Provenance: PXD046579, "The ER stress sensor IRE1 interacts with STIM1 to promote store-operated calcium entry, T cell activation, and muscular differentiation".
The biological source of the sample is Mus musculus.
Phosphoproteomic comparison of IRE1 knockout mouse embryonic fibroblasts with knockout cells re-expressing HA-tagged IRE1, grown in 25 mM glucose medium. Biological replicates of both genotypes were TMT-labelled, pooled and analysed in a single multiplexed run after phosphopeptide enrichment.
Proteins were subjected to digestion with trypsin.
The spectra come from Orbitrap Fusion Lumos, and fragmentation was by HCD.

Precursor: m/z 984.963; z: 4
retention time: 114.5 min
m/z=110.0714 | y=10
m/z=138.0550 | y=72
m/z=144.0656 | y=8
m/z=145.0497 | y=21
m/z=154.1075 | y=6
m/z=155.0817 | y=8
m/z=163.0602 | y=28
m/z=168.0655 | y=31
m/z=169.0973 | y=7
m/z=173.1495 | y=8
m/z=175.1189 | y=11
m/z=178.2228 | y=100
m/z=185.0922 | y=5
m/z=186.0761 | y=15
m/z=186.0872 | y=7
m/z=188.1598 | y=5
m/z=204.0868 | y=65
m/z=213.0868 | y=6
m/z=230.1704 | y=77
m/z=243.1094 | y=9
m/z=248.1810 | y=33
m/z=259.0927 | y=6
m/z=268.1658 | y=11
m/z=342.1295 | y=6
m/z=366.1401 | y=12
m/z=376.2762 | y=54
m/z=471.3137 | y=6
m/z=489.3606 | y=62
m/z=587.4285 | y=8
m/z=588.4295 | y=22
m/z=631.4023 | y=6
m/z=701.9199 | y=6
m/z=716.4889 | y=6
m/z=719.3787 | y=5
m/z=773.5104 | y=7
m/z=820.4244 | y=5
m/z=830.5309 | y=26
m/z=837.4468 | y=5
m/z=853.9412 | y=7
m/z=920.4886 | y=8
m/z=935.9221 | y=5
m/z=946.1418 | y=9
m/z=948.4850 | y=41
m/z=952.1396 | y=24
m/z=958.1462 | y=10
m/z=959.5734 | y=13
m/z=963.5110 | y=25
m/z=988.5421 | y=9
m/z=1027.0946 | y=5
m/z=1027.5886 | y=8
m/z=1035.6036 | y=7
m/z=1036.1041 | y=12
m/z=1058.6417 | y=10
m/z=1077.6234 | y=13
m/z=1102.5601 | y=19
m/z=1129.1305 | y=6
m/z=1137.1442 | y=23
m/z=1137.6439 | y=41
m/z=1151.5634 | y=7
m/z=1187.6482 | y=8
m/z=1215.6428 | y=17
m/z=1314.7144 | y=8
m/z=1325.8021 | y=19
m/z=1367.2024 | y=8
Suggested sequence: (+229.16)-AN(+1864.63)TTQPGIVEGGQVLK(+229.16) picked at isotope +2
Posterior probability: 0.90
Competing matches: none
Modified residues: a TMT 6/10/11-plex tag on the N-terminus, an N-glycan of composition HexNAc2Hex9 on N2 and a TMT 6/10/11-plex tag on K16
Elemental formula: C155[13C]8H274N24[15N]2O83
Calculated monoisotopic mass: 3933.8228 Da
Matched intensity: 53%
Bonds covered: 9 of 15
Species: Mus musculus
Fragment assignments:
| m/z | ion |
|---|---|
| 230.1704 | intact tag |
| 138.0550 | ox HexNAc fragment |
| 204.0868 | ox HexNAc |
| 489.3606 | y_2 |
| 376.2762 | y_1 |
| 1137.6439 | Y1(2+) isotope |
| 168.0655 | ox HexNAc-2H2O |
| 830.5309 | y_6 |
| 1137.1442 | Y1(2+) |
| 588.4295 | y_3 |
| 1325.8021 | y_11 |
| 186.0761 | ox HexNAc-H2O |
| 959.5734 | y_7 |
| 366.1401 | ox HexHexNAc |
| 1036.1041 | Y0(2+) isotope |
| 268.1658 | internal PGI |
| 1058.6417 | y_8 |
| 243.1094 | internal GGQ |
| 144.0656 | ox HexNAc fragment |
| 1035.6036 | Y0(2+) |
| 773.5104 | y_5 |
| 716.4889 | y_4 |